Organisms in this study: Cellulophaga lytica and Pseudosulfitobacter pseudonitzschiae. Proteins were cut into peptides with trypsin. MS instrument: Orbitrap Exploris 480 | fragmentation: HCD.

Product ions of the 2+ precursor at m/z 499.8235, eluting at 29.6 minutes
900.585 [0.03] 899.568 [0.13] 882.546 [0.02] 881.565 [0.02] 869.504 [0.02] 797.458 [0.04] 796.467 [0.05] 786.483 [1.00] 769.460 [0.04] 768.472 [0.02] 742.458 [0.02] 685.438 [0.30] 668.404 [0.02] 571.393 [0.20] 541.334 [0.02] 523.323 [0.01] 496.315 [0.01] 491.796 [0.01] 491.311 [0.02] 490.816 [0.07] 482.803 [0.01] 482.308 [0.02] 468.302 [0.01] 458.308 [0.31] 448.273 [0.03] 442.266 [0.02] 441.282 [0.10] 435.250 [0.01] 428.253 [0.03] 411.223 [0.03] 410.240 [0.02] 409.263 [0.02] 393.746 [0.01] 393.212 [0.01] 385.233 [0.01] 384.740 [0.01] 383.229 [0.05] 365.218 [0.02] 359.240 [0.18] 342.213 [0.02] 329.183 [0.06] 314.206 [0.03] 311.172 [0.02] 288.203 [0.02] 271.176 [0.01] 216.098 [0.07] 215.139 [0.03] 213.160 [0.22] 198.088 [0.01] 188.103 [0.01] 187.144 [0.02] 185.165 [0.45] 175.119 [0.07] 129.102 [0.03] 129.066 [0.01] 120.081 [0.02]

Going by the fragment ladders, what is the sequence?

The uncharged mass of the precursor at m/z 499.8235 (2+) is 997.632 Da.

y ions read from the C-terminal end; the starting point is water plus a proton (19.018):
y1 175.119: +156.101 = R
y2 288.203: +113.084 = L/I
y3 359.240: +71.037 = A
y4 458.308: +99.068 = V
y5 571.393: +113.085 = L/I
y6 685.438: +114.045 = N
y7 786.483: +101.045 = T
y8 899.568: +113.085 = L/I
Going from the last y ion to the whole peptide (MH+): 99.07 = V

b series, read from the N-terminus, beginning at a proton (1.007):
b2 213.160: +212.153 = a gap that could be L/I + V
b3 314.206: +101.046 = T
b4 428.253: +114.047 = N
b5 541.334: +113.081 = L/I

VLTNLVAIR is the matched peptide, and its calculated mass is 997.628 Da. The mass differences alone cannot distinguish L from I.

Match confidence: high, 99%
Fragment annotation: 786.483: y7, 185.165: a2, 458.308: y4, 685.438: y6, 213.160: b2, 571.393: y5, 359.240: y3, 899.568: y8, 441.282: y4-NH3, 216.098: int. TN, 175.119: y1, 490.816: parent-H2O++, 329.183: int. LTN, 769.460: y7-NH3, 411.223: b4-NH3, 215.139: int. LT, 314.206: b3, 428.253: b4, 491.311: parent-NH3++, 881.565: y8-H2O, 882.546: y8-NH3, 288.203: y2, 768.472: y7-H2O, 442.266: int. LTNL, 187.144: int. LT-CO, 410.240: b4-H2O, 668.404: y6-NH3, 541.334: b5, 342.213: y3-NH3, 311.172: int. LTN-H2O, 385.233: y7-NH3++, 393.746: y7++, 523.323: b5-H2O, 271.176: y2-NH3, 384.740: y7-H2O++, 198.088: int. TN-H2O, 188.103: int. TN-CO